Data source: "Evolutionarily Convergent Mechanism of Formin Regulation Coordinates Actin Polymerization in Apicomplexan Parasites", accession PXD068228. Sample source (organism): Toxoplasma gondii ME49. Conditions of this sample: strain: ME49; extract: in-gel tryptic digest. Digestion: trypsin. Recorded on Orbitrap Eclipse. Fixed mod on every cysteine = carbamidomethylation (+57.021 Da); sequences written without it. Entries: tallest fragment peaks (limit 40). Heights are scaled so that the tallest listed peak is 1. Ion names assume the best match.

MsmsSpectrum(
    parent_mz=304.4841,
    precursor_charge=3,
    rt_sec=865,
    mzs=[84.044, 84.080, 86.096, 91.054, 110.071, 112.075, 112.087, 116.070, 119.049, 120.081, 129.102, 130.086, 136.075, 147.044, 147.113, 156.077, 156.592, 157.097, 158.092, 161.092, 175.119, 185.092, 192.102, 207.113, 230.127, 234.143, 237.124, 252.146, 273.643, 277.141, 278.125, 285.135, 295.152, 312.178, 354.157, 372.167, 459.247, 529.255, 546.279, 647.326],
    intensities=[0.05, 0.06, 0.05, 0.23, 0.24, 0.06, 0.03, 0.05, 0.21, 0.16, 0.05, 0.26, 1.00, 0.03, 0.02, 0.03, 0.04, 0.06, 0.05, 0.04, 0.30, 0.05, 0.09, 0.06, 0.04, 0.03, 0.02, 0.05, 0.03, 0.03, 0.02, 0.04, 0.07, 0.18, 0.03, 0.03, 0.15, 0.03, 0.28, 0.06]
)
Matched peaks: 110.07 = H immonium | 112.09 = R-NH3 immonium | 120.08 = F immonium | 136.08 = Y immonium | 156.59 = y2++ | 158.09 = y1-NH3 | 175.12 = y1 | 230.13 = y3++ | 237.12 = a2 | 273.64 = y4++ | 285.14 = FH internal | 295.15 = y2-NH3 | 312.18 = y2 | 354.16 = SFH-H2O internal | 372.17 = SFH internal | 459.25 = y3 | 529.26 = y4-NH3 | 546.28 = y4 | 647.33 = y5
Candidates, best first:
  YTTSFHR, probability 99%
Mass error: +0.8 ppm
Bond coverage: 5 of 6
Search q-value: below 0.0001
Protein: Rhoptry neck protein RON3 (RON3, S8EX30)
Observed mass: 910.430 Da